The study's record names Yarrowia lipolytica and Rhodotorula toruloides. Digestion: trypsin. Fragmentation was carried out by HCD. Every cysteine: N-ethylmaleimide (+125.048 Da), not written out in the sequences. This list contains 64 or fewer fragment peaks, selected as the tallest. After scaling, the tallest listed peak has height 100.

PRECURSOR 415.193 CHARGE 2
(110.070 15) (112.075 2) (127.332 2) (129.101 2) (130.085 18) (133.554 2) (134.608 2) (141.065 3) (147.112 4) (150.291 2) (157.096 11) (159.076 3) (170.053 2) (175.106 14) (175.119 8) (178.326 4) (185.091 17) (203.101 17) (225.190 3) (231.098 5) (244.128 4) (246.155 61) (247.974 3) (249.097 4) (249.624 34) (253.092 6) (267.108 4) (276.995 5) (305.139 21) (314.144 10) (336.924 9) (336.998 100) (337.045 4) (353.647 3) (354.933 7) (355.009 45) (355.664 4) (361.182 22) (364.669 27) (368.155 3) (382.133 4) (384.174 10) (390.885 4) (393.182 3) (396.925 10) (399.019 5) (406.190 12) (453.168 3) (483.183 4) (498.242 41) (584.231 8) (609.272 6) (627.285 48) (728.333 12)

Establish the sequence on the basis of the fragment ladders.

The 2+ precursor ion, m/z 415.193, has neutral mass 828.371 Da.

y ladder from the C-terminus, baseline water + proton = 19.018:
y1 175.119: +156.101 = R
y2 246.155: +71.036 = A
y3 361.182: +115.027 = D
y4 498.242: +137.060 = H
y5 627.285: +129.043 = E
y6 728.333: +101.048 = T
Subtracting the last y ion from MH+: 101.05 = T

Series: b; read from: N-terminus; start: a proton (1.007):
b2 203.101: +202.094 = tentatively A + M, or T + T, order unknown
b ion 584.231: +381.130 = an unread stretch
Last b ion to whole peptide (MH+, less water): 227.14 = tentatively A + R, or L/I + N, or Q + V, order unknown

The sequence assigned to this spectrum is TTEHDAR, and its computed mass is 828.373 Da.

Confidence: very high
Identified fragments: 246.16 [y2]; 627.29 [y5]; 498.24 [y4]; 249.62 [y4++]; 364.67 [y6++]; 361.18 [y3]; 305.14 [y5-H2O++]; 185.09 [b2-H2O]; 203.10 [b2]; 110.07 [immonium H]; 175.11 [a2]; 728.33 [y6]; 406.19 [precursor-H2O++]; 314.14 [y5++]; 175.12 [y1]; 584.23 [b5]; 253.09 [int. HD]; 609.27 [y5-H2O]; 231.10 [int. TE]; 267.11 [int. EH]; 249.10 [int. EH-H2O]; 483.18 [int. TEHD]; 355.66 [y6-H2O++]; 382.13 [int. EHD]; 368.16 [int. TEH]